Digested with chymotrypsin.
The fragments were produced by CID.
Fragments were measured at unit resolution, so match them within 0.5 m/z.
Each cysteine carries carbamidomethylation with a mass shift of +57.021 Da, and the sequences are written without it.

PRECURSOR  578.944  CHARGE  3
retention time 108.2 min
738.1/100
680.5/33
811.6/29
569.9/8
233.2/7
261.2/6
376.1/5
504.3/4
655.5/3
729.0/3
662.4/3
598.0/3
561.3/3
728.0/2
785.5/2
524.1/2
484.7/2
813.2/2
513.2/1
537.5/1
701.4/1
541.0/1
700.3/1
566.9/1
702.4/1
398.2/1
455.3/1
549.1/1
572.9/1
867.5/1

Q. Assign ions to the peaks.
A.
m/z 233.2: a2
m/z 261.2: b2
m/z 376.1: b3
m/z 524.1: b13+++
m/z 655.5: b6-H2O
m/z 680.5: y11++
m/z 728.0: b12++
m/z 729.0: y12-H2O++
m/z 738.1: y12++
m/z 785.5: b13++
m/z 811.6: y13++

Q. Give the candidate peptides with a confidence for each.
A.
1) IFDPVTREDLHMDF (very high)

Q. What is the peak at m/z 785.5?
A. The identity of the m/z 785.5 peak is b13++: the first 13 residues (IFDPVTREDLHMD), charge 2+.

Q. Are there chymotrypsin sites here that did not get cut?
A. 2: after F2 and L10.

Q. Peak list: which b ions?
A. b2, b3, b12 and b13.